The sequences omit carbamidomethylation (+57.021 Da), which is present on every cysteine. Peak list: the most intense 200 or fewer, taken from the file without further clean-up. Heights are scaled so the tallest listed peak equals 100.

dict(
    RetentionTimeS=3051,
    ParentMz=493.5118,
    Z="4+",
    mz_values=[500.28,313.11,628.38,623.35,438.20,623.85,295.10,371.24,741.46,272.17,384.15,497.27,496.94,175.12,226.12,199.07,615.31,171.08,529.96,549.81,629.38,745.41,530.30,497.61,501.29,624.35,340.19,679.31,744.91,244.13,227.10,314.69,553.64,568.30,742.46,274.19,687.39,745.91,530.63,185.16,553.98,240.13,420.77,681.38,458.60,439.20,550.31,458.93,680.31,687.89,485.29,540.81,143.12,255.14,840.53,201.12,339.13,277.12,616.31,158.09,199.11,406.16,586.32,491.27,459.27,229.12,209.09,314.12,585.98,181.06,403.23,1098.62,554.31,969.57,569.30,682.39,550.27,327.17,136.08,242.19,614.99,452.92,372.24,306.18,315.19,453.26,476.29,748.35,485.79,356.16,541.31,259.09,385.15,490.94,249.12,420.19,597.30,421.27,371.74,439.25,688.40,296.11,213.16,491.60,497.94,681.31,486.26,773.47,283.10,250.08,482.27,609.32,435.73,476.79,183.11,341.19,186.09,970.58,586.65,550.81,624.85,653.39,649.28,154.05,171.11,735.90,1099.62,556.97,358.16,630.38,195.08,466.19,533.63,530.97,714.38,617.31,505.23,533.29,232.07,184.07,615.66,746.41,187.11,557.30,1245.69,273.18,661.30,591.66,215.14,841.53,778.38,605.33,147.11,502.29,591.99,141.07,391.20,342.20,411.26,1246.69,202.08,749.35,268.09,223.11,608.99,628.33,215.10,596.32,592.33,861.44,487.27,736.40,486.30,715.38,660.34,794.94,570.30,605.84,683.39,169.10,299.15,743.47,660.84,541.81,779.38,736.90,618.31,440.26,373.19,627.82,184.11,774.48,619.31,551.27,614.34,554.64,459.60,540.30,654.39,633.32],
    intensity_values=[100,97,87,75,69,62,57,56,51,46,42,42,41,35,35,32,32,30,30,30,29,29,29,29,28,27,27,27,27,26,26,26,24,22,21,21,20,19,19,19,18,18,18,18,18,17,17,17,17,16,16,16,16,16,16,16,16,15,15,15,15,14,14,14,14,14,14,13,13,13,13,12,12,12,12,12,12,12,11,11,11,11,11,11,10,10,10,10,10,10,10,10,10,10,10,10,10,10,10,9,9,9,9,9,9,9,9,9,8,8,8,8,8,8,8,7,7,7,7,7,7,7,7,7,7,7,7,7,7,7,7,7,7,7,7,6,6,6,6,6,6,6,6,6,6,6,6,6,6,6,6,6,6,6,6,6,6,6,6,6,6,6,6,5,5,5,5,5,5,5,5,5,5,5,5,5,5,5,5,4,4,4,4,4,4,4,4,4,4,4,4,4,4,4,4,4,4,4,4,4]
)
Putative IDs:
1. (-17.03)-QSNAVDKFEEVLKEVPR, very strong
Monoisotopic mass: 1970.0109 Da | Explained intensity: 68% | Bond coverage: 15 of 16 | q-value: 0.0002 | Protein: Conserved carboxylase region (Cthe_0701, A3DDA7) | Position in protein: 313-329 | Residues whose order the peaks leave open: Q1-S2
Fragment matches:
m/z 143.12: int AV-CO
m/z 158.09: y1-NH3
m/z 171.08: a2
m/z 171.11: int AV
m/z 175.12: y1
m/z 181.06: b2-H2O
m/z 184.07: int SN-H2O
m/z 185.16: int VL-CO
m/z 186.09: int NA
m/z 187.11: int VD-CO
m/z 199.07: b2
m/z 201.12: int EV-CO
m/z 202.08: int SN
m/z 213.16: int VL
m/z 215.10: int VD
m/z 229.12: int EV
m/z 242.19: int LK
m/z 244.13: int DK
m/z 249.12: int FE-CO
m/z 255.14: y2-NH3
m/z 259.09: int EE
m/z 272.17: y2
m/z 273.18: y2 iso1
m/z 277.12: int FE
m/z 295.10: b3-H2O
m/z 296.11: b3-H2O iso1
m/z 306.18: y5-NH3^2
m/z 313.11: b3
m/z 314.12: b3 iso1
m/z 314.69: y5^2
m/z 315.19: y5^2 iso1
m/z 342.20: int EVL
m/z 356.16: a4
m/z 358.16: int EEV
m/z 371.24: y3
m/z 372.24: y3 iso1
m/z 384.15: b4
m/z 385.15: b4 iso1
m/z 391.20: int DKF
m/z 406.16: int FEE
m/z 420.77: y7^2
m/z 421.27: y7^2 iso1
m/z 458.60: y11^3
m/z 458.93: y11^3 iso1
m/z 459.27: y11^3 iso2
m/z 459.60: y11^3 iso3
m/z 466.19: b5-NH3
m/z 476.29: y8-H2O^2
m/z 476.79: y8-H2O^2 iso1
m/z 482.27: y4-H2O
m/z 485.29: y8^2
m/z 485.79: y8^2 iso1
m/z 486.30: y8^2 iso2
m/z 496.94: y12^3
m/z 497.27: y12^3 iso1
m/z 497.61: y12^3 iso2
m/z 497.94: y12^3 iso3
m/z 500.28: y4
m/z 501.29: y4 iso1
m/z 502.29: y4 iso2
m/z 505.23: int FEEV
m/z 529.96: y13^3
m/z 530.30: y13^3 iso1
m/z 530.63: y13^3 iso2
m/z 530.97: y13^3 iso3
m/z 540.81: y9-H2O^2
m/z 541.31: y9-H2O^2 iso1
m/z 541.81: y9-H2O^2 iso2
m/z 549.81: y9^2
m/z 550.31: y9^2 iso1
m/z 550.81: y9^2 iso2
m/z 553.64: y14^3
m/z 553.98: y14^3 iso1
m/z 554.31: y14^3 iso2
m/z 554.64: y14^3 iso3
m/z 591.66: y15^3
m/z 591.99: y15^3 iso1
m/z 592.33: y15^3 iso2
m/z 614.34: y10-H2O^2
m/z 623.35: y10^2
m/z 623.85: y10^2 iso1
m/z 624.35: y10^2 iso2
m/z 624.85: y10^2 iso3
m/z 628.38: y5
m/z 629.38: y5 iso1
m/z 630.38: y5 iso2
m/z 687.39: y11^2
m/z 687.89: y11^2 iso1
m/z 688.40: y11^2 iso2
m/z 735.90: y12-H2O^2
m/z 736.40: y12-H2O^2 iso1
m/z 736.90: y12-H2O^2 iso2
m/z 741.46: y6
m/z 742.46: y6 iso1
m/z 743.47: y6 iso2
m/z 744.91: y12^2
m/z 745.41: y12^2 iso1
m/z 745.91: y12^2 iso2
m/z 746.41: y12^2 iso3
m/z 840.53: y7
m/z 841.53: y7 iso1
m/z 969.57: y8
m/z 970.58: y8 iso1
m/z 1098.62: y9
m/z 1099.62: y9 iso1
m/z 1245.69: y10
m/z 1246.69: y10 iso1

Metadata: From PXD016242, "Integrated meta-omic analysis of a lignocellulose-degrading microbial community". Sample details: organism: SEM1b microbial consortium (Ruminiclostridium thermocellum, Coprothermobacter proteolyticus, Methanothermobacter thermautotrophicus and others); material: cells from culture; medium: spruce cellulose medium; time: 23 h. The peptides result from digestion with trypsin. Instrument = Q Exactive; fragmentation = HCD.